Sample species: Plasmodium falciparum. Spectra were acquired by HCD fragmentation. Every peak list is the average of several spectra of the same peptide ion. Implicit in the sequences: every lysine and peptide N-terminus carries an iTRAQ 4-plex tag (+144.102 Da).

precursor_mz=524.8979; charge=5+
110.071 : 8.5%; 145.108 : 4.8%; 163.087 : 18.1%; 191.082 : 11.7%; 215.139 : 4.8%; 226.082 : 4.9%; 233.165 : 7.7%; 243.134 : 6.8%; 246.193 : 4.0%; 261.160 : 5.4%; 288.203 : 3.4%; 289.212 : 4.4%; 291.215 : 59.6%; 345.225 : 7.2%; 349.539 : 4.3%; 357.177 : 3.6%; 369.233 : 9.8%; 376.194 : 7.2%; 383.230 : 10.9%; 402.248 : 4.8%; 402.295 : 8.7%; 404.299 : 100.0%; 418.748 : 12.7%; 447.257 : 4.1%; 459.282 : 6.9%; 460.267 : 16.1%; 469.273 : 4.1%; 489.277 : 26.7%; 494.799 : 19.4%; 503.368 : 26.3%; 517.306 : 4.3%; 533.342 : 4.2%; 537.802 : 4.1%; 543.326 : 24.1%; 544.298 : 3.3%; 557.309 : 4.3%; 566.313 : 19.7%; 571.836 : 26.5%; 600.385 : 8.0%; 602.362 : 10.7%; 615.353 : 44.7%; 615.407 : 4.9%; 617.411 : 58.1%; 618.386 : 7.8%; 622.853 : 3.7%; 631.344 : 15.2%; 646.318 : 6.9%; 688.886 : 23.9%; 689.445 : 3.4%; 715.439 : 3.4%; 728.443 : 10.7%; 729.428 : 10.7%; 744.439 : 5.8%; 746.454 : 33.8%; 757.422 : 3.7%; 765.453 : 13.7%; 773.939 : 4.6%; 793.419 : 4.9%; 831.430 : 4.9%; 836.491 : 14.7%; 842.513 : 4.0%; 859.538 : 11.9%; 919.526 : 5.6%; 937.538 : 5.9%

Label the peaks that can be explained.
110.071: Imm-H | 145.108: whole tag | 215.139: internal IE-CO | 233.165: internal LF-CO | 243.134: internal IE | 261.160: internal LF | 291.215: y1+ | 345.225: y4++ | 383.230: b5++ | 402.248: y2-H2O+ | 418.748: b6++ | 459.282: y6++ | 460.267: b7-H2O++ | 469.273: b7++ | 494.799: y7++ | 533.342: y3+ | 537.802: b8++ | 543.326: y8++ | 557.309: b9-H2O++ | 566.313: b9++ | 571.836: y9++ | 615.353: y10++ | 618.386: b4+ | 622.853: b10++ | 688.886: y11++ | 689.445: y4+ | 765.453: b5+ | 773.939: y13++ | 836.491: b6+ | 919.526: b7-H2O+ | 937.538: b7+

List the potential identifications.
RVFAFATHGLFSGPAIDRIEK (99%)

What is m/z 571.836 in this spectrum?
The peak at m/z 571.836 belongs to y9++, i.e. the last 9 residues (GPAIDRIEK), charge 2+.

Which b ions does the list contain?
b4, b5, b6, b7, b8, b9 and b10.

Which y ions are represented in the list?
y1, y3, y4, y6, y7, y8, y9, y10, y11 and y13.